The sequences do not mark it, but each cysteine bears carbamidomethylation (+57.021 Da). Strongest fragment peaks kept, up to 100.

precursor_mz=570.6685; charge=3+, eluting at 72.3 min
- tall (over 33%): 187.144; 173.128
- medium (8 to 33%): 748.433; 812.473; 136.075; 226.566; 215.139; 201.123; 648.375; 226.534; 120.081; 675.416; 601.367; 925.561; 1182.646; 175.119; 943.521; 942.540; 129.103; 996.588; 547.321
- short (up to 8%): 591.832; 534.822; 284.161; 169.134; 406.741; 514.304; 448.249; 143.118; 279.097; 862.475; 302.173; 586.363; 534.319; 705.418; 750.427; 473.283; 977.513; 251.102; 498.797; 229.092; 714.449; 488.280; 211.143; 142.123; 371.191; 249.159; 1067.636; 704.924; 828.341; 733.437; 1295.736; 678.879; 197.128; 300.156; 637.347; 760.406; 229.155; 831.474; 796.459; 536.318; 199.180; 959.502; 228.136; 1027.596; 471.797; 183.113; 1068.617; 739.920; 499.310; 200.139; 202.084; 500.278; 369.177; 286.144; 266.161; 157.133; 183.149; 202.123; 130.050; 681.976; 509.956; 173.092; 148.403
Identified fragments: y1 +R = 175.119 | y4 +SSV = 448.249 | y5 +V = 547.321 | y6 +K = 675.416 | y7 +H = 812.473 | y7++ = 406.741 | y8 +I = 925.561 | y9 +A = 996.588 | y9++ = 498.797 | y10 +A = 1067.636 | y10++ = 534.319 | y11 +D = 1182.646 | y11++ = 591.832 | y12 +I = 1295.736 | y12++ = 648.375 | y13++ +I = 704.924 | y14++ +S = 748.433 | b2 +TI = 215.139 | b3 +S = 302.173 | y14-NH3++ = 739.920 | y15-NH3++ = 796.459 | b2-H2O = 197.128 | b3-H2O = 284.161 | a2 = 187.144 | int. IS-CO = 173.128 | int. IS-H2O = 183.113 | int. IS = 201.123 | int. HK = 266.161 | int. IDA = 300.156 | int. IDAA = 371.191
Match: TISIIDAAIHKVSSVR (99%)
Chemical formula: C75H132N22O23
Precursor mass error: +0.1 ppm
Bonds covered: 12 of 15
Source protein: Flagellin (Ferpe_1852, H9UEF9)
Protein positions: 302-317
Stretches of unproven order: T1-I2, S13-V15

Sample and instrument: The biological source of the sample is Fervidobacterium pennivorans DSM 9078. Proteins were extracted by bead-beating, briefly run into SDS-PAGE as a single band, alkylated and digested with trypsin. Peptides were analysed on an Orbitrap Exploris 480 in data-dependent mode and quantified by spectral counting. Proteins were cut into peptides with trypsin. MS instrument: Orbitrap Exploris 480.